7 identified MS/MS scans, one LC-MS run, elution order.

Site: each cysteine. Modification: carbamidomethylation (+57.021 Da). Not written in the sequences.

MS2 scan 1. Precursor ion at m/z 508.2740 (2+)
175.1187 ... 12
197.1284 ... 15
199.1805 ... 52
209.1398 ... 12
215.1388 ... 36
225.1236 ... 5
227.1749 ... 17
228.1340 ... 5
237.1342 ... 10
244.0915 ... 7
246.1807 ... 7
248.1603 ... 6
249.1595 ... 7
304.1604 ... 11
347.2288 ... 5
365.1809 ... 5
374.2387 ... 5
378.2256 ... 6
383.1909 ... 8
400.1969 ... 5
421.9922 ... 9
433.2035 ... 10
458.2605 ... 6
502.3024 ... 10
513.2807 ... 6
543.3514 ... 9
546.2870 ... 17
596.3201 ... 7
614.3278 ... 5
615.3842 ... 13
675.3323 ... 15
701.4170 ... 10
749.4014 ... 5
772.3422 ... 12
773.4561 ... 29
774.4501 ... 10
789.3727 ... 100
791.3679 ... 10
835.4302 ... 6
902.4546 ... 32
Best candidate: ILNEIEER [firm]
Mods: none | Precursor error: -1.1 ppm | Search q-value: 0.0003
Explained peaks:
| m/z | ion |
|---|---|
| 175.1187 | y1 |
| 304.1604 | y2 |
| 433.2035 | y3 |
| 546.2870 | y4 |
| 675.3323 | y5 |
| 789.3727 | y6 |
| 902.4546 | y7 |
| 227.1749 | b2 |
| 772.3422 | y6-17 |
| 199.1805 | a2 |
| 228.1340 | internal LN |
| 244.0915 | internal NE |

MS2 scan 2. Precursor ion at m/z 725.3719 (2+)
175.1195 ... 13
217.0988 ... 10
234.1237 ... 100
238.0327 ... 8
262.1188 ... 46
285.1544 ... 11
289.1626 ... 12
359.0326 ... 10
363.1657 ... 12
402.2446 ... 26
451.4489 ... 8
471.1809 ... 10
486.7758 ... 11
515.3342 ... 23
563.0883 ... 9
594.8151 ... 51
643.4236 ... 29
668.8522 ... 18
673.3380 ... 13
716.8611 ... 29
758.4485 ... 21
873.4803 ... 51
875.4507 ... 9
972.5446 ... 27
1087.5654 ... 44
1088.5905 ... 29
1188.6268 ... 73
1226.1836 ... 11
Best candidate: NFTDVDDKIINR [firm]
Mods: none | Precursor error: +2.3 ppm | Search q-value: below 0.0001
Explained peaks:
| m/z | ion |
|---|---|
| 175.1195 | y1 |
| 289.1626 | y2 |
| 402.2446 | y3 |
| 515.3342 | y4 |
| 643.4236 | y5 |
| 758.4485 | y6 |
| 873.4803 | y7 |
| 972.5446 | y8 |
| 486.7758 | y8^2 |
| 1087.5654 | y9 |
| 1188.6268 | y10 |
| 594.8151 | y10^2 |
| 262.1188 | b2 |
| 363.1657 | b3 |
| 234.1237 | a2 |
| 716.8611 | prec-17^2 |

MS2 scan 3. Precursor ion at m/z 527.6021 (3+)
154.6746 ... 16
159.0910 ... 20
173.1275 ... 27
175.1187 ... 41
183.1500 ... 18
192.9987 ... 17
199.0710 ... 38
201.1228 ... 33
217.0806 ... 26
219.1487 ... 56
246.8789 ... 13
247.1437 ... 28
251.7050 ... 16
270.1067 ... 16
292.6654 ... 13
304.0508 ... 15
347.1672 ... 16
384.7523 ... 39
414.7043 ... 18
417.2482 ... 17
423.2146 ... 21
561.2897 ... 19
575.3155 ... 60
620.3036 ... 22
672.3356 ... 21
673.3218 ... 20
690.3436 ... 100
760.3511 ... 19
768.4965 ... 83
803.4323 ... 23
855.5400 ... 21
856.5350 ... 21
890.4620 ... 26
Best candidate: FVASGGTASLDSAIER [firm]
Mods: none | Precursor error: +0.2 ppm | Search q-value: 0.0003
Explained peaks:
| m/z | ion |
|---|---|
| 175.1187 | y1 |
| 417.2482 | y3 |
| 575.3155 | y5 |
| 690.3436 | y6 |
| 803.4323 | y7 |
| 890.4620 | y8 |
| 247.1437 | b2 |
| 620.3036 | b7 |
| 672.3356 | y6-18 |
| 673.3218 | b8-18 |
| 760.3511 | b9-18 |
| 219.1487 | a2 |
| 173.1275 | internal SL-28 |
| 201.1228 | internal SL |

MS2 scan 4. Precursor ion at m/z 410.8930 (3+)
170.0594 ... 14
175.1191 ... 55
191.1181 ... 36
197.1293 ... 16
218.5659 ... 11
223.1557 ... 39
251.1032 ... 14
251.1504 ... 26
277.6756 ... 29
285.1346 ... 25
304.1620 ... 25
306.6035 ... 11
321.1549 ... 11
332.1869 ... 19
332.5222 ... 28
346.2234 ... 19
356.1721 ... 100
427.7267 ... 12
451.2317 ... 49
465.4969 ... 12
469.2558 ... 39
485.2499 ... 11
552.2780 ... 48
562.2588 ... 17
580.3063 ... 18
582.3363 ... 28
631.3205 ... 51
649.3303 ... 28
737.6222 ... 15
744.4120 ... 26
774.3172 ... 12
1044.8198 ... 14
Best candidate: AFHILPTFER [firm]
Mods: none | Precursor error: +1.2 ppm | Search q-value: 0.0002
Explained peaks:
| m/z | ion |
|---|---|
| 175.1191 | y1 |
| 304.1620 | y2 |
| 451.2317 | y3 |
| 552.2780 | y4 |
| 649.3303 | y5 |
| 356.1721 | b3 |
| 469.2558 | b4 |
| 582.3363 | b5 |
| 631.3205 | y5-18 |
| 191.1181 | a2 |
| 223.1557 | internal HI-28 |
| 251.1504 | internal HI |
| 285.1346 | internal FH |

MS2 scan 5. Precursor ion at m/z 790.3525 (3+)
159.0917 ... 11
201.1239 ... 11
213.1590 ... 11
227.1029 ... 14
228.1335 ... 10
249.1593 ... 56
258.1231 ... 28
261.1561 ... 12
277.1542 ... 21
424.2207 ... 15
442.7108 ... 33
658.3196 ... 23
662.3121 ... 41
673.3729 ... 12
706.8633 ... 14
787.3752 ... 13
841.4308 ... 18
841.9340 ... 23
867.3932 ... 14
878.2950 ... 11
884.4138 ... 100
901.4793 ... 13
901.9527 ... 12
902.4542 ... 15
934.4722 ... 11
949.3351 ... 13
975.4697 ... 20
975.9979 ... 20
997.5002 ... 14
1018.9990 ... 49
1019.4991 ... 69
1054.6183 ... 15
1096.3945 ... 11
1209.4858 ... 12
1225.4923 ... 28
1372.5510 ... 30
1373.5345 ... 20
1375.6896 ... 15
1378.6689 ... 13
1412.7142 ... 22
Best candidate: IYDADM(+15.99)HEYAFLPESFYNK [firm]
Mods: oxidation on M6 | Precursor error: -0.1 ppm | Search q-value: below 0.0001
Explained peaks:
| m/z | ion |
|---|---|
| 261.1561 | y2 |
| 424.2207 | y3 |
| 658.3196 | y5 |
| 884.4138 | y7 |
| 442.7108 | y7^2 |
| 997.5002 | y8 |
| 1378.6689 | y11 |
| 277.1542 | b2 |
| 1225.4923 | b10 |
| 1372.5510 | b11 |
| 867.3932 | y7-17 |
| 249.1593 | a2 |
| 227.1029 | internal PE |

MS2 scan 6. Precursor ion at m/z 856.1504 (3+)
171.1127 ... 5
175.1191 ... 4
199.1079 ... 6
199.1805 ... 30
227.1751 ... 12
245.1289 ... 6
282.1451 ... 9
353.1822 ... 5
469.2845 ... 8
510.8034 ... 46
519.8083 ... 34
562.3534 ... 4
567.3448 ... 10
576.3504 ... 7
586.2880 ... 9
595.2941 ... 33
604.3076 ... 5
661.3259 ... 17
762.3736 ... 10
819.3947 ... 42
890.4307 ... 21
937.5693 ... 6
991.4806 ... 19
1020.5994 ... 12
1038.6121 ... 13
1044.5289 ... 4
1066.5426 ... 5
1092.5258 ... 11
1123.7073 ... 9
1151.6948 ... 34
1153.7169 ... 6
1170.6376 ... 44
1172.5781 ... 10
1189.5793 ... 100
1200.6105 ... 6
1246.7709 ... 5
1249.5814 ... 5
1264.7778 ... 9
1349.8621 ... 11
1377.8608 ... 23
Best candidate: LIPFLNRPVITIPTTAGTGSEVNR [good]; alternatively LIPFLNRPVTIIPTTAGTGSEVNR [speculative]
The order of two neighbouring residues is in doubt.
Mods: none | Precursor error: +0.6 ppm | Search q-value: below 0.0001
Explained peaks (top candidate):
| m/z | ion |
|---|---|
| 175.1191 | y1 |
| 604.3076 | y5 |
| 661.3259 | y6 |
| 762.3736 | y7 |
| 819.3947 | y8 |
| 890.4307 | y9 |
| 991.4806 | y10 |
| 1092.5258 | y11 |
| 1189.5793 | y12 |
| 595.2941 | y12^2 |
| 1170.6376 | y22^2 |
| 227.1751 | b2 |
| 1264.7778 | b11 |
| 1377.8608 | b12 |
| 586.2880 | y5-18 |
| 1246.7709 | b11-18 |
| 199.1805 | a2 |
| 1349.8621 | a12 |
| 171.1127 | internal PT-28 |
| 199.1079 | internal PT |
| 245.1289 | internal PF |

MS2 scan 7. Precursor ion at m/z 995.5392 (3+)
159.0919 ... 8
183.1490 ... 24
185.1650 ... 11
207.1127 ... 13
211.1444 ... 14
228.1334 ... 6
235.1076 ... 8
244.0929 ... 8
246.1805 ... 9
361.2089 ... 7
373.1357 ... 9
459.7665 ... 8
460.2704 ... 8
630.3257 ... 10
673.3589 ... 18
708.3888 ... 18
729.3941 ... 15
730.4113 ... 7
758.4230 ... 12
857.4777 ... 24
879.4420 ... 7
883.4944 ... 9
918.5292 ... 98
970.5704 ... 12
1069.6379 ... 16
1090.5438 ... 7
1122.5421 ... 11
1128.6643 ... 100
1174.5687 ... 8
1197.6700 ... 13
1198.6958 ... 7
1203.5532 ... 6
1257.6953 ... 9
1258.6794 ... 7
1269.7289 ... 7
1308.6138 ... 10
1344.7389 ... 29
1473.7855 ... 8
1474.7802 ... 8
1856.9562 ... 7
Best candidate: LVKPGQYALVQANEESEPIPLSFLDVK [good]
Mods: none | Precursor error: +1.7 ppm | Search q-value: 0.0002
Explained peaks:
| m/z | ion |
|---|---|
| 246.1805 | y2 |
| 361.2089 | y3 |
| 708.3888 | y6 |
| 918.5292 | y8 |
| 459.7665 | y8^2 |
| 1128.6643 | y10 |
| 1257.6953 | y11 |
| 1344.7389 | y12 |
| 1473.7855 | y13 |
| 857.4777 | b8 |
| 970.5704 | b9 |
| 1069.6379 | b10 |
| 1856.9562 | b17 |
| 211.1444 | b4-17^2 |
| 185.1650 | a2 |
| 207.1127 | internal YA-28 |
| 228.1334 | internal VQ |
| 235.1076 | internal YA |
| 244.0929 | internal NE |
| 373.1357 | internal NEE |
| 630.3257 | internal PGQYAL |
| 673.3589 | internal PLSFLD |
| 460.2704 | y8^2 isotope |
| 1474.7802 | y13 isotope |

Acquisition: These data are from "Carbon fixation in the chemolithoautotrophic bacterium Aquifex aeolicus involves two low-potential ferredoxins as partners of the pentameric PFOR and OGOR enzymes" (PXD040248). The sample is from Aquifex aeolicus. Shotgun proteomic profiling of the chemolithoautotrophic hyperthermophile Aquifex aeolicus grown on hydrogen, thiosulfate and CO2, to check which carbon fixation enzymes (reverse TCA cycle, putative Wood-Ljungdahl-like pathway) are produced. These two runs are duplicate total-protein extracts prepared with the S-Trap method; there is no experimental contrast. Conditions of this sample: strain: VF5; material: cells; medium: SME mineral medium with H2/CO2 and thiosulfate; time: late exponential phase; extract: soluble fraction. The protease used was trypsin. MS instrument: Q Exactive | fragmentation: HCD.